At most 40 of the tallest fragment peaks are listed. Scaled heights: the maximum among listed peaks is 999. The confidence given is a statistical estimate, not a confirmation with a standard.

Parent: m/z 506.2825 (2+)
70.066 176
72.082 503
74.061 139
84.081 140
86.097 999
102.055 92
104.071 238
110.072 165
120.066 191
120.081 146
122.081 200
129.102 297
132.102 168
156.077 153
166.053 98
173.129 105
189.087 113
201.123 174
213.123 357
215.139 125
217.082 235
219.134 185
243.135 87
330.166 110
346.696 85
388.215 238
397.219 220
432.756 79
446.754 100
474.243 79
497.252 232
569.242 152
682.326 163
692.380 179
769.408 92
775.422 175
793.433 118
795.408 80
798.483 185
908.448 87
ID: GEHRLVTVT, 90%
PTMs: none
Precursor mass error: -0.4 ppm
Share of listed intensity explained: 48%
Bond coverage: 3 of 8
Organism: Homo sapiens
Ions assigned: imm V at 72.082, imm T at 74.061, imm L/I at 86.097, y1-H2O+ at 102.055, imm H at 110.072, y1+ at 120.066, y2-H2O+ at 201.123, y2+ at 219.134, b6++ at 346.696, b7-H2O++ at 388.215, b7++ at 397.219, b8++ at 446.754, b6+ at 692.380, b7-H2O+ at 775.422, b7+ at 793.433

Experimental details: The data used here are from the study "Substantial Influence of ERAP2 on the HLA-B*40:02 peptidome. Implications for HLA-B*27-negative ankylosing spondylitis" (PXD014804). The sample was taken from Homo sapiens. Conditions of this sample: strain: HMy2.C1R transfected with HLA-B*40:02; material: B lymphoblastoid cells; extract: HLA class I-bound peptides (W6/32 immunoaffinity, acid elution). The peptides were not produced by a protease digestion step. Precursors were fragmented using HCD; instrument: Q Exactive.